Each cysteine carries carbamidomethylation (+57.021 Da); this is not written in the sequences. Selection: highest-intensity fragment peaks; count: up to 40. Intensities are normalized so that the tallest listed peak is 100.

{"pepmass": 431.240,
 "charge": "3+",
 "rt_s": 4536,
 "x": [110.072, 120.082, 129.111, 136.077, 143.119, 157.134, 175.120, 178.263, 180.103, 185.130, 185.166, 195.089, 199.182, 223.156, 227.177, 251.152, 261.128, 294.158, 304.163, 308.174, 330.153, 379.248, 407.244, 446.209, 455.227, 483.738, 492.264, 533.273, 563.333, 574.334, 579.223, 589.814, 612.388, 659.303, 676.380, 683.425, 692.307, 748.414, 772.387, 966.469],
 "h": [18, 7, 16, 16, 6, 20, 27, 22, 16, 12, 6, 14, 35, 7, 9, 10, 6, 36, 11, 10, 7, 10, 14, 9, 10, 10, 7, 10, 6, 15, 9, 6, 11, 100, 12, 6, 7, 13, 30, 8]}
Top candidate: LLVGHLPEEER
ID confidence: 0.99
Lower-ranked matches: n/a
Mods: none
Chemical formula: C57H94N16O18
Monoisotopic mass: 1290.6932 Da
Cleavages seen: 8 of 10
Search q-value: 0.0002
Protein: Transcriptional regulator protein, IclR family (RHE_PE00298, Q2K0T8)
Protein positions: 169-179
Taxon: Rhizobium etli
Measured neutral mass: 1290.698 Da
Fragment annotation:
y5	659.303
internal VGH	294.158
a2	199.182
y6	772.387
y1	175.120
immonium H	110.072
internal GH	195.089
internal LVGH	407.244
y2	304.163
y9^2	533.273
internal HL	251.152
internal GHL	308.174
y7^2	455.227
y8^2	483.738
b2	227.177
y8	966.469
y5^2	330.153
internal HL-CO	223.156
y10^2	589.814

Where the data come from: Taxon: Rhizobium etli CFN 42. The sample: strain: CFN42; material: bacteroids from root nodules; setting: symbiosis with Phaseolus vulgaris; time: 18 days post-inoculation. Enzyme: trypsin. The instrument was LTQ, and the fragmentation method was HCD.